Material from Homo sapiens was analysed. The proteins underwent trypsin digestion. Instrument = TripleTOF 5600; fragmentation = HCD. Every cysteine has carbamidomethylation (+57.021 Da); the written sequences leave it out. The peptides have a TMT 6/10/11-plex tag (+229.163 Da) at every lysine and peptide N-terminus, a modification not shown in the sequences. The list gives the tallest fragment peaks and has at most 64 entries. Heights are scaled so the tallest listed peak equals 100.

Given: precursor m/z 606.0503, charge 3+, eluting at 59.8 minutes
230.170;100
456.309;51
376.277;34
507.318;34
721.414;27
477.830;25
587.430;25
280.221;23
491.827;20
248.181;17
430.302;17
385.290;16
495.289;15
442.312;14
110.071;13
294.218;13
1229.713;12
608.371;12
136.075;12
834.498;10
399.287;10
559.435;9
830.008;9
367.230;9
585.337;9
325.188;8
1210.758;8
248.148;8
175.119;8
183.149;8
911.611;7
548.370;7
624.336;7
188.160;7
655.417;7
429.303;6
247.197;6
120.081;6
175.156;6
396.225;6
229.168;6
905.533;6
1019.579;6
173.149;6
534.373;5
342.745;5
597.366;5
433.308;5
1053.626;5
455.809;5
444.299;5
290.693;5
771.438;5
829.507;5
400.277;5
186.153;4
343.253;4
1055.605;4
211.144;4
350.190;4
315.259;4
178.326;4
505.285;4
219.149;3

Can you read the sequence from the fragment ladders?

The precursor appears at m/z 606.0503 with charge 3+; its neutral mass is 1815.129 Da.

Beginning at water plus a proton (19.018), read the y ions from the C-terminus:
y1 376.277: +357.259 = K(+229.16)
y2 507.318: +131.041 = M
y4 721.414: +214.096 = tentatively D + V, order unknown
y5 834.498: +113.084 = L/I
y6 905.533: +71.035 = A
y7 1019.579: +114.046 = N
y9 1229.713: +210.134 = tentatively L/I + P, order unknown
Delta (MH+ - last y): 586.42 = K(+229.16) with the terminal +229.16

In the b series, reading runs from the N-terminus and begins at a proton (1.007):
b1 587.430: +586.423 = K(+229.16) with the terminal +229.16
b ion 911.611: +324.181 = unidentified residues
b ion 1210.758: +299.147 = tentatively L/I + W, order unknown
Delta (MH+ - H2O - last b): 587.37 = unidentified residues

Given the precursor mass, the b ion at 1210.758 and the y ion at 721.414 break bonds that are 115.03 apart: D
Given the precursor mass, the b ion at 1210.758 and the y ion at 507.318 break bonds that are 99.07 apart: V

Sequence with mass gaps: K(210.134 Da)NALDVMK. Leu and Ile weigh the same, so both are written L.

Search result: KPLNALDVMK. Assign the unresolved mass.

210.134: PL, 210.137 by calculation
Total: 1815.126 Da calculated, 1815.129 Da from the precursor.

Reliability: firm
Ion assignments:
- 376.277: y(1)
- 507.318: y(2)
- 721.414: y(4)
- 834.498: y(5)
- 905.533: y(6)
- 1019.579: y(7)
- 1229.713: y(9)
- 587.430: b(1)
- 294.218: b(1) 2+
- 342.745: b(2) 2+
- 399.287: b(3) 2+
- 911.611: b(4)
- 456.309: b(4) 2+
- 491.827: b(5) 2+
- 548.370: b(6) 2+
- 1210.758: b(7)
- 655.417: b(8) 2+
- 597.366: b(7)-NH3 2+
- 559.435: a(1)
- 325.188: int(PLN)
- 396.225: int(PLNA)
- 624.336: int(PLNALD)
- 230.170: intact tag